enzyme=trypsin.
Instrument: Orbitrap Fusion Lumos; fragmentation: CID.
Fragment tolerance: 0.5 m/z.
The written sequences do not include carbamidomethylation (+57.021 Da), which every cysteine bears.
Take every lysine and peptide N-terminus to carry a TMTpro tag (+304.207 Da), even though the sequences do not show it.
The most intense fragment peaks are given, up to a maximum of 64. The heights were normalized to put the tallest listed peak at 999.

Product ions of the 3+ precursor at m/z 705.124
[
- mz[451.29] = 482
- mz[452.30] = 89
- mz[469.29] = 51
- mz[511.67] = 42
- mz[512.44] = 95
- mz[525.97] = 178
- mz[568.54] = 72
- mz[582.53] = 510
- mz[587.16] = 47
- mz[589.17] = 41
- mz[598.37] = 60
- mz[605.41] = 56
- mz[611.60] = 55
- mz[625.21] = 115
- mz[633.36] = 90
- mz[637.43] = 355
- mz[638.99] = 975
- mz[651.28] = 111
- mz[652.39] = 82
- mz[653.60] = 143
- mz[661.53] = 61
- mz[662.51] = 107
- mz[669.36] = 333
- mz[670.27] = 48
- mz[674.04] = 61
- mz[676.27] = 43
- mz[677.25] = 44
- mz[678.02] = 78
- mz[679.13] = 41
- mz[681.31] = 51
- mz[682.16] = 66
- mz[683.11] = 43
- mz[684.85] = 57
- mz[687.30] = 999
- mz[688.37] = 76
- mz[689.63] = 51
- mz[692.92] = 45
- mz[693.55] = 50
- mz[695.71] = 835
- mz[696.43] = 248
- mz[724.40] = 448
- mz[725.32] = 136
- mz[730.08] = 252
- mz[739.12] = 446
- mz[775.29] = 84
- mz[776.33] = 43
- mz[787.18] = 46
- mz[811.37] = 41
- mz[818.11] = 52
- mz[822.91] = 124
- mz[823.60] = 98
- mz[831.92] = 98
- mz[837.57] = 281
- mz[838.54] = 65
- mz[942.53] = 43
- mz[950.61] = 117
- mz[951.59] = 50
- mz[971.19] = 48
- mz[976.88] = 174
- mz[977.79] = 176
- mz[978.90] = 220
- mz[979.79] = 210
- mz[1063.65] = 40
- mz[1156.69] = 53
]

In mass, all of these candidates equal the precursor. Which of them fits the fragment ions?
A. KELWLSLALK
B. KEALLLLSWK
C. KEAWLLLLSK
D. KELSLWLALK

Candidate B.

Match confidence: 0.99
Identified fragments: y1 = 451.29, y1 M+1 = 452.30, b3++ = 469.29, b4++ = 525.97, b5++ = 582.53, y2 = 637.43, b6++ = 638.99, b7++ = 695.71, y3 = 724.40, y3 M+1 = 725.32, b8-H2O++ = 730.08, b8++ = 739.12, b9++ = 831.92, y4 = 837.57, y5 = 950.61, y5 M+1 = 951.59, y6 = 1063.65